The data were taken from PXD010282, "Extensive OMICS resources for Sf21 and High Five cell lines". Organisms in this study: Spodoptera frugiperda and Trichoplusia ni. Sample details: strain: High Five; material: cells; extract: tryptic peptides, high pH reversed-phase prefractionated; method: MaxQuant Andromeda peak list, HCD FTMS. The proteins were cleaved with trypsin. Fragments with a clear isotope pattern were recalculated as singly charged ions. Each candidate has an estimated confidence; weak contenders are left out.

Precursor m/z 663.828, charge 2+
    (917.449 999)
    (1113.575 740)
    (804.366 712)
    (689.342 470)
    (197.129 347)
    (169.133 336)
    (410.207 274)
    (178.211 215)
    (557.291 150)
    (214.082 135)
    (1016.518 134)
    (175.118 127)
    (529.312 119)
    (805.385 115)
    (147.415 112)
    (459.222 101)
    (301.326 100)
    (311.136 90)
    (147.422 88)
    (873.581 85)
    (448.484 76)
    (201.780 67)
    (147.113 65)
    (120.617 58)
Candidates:
- (+27.99)-GQPVLDC(+57.02)GSPIR [very likely, 90%]
Modified residues: formylation on the N-terminus and carbamidomethylation on C7; Monoisotopic mass: 1325.6398 Da; Cleavages seen: 7 of 11; Measured neutral mass: 1325.641 Da
Peaks accounted for: 175.12 is y(1)+ | 529.31 is y(5)+ | 689.34 is y(6)+ | 804.37 is y(7)+ | 917.45 is y(8)+ | 459.22 is y(8)++ | 1016.52 is y(9)+ | 1113.58 is y(10)+ | 557.29 is y(10)++ | 214.08 is b(2)+ | 311.14 is b(3)+ | 410.21 is b(4)+ | 169.13 is PV-CO internal | 197.13 is PV internal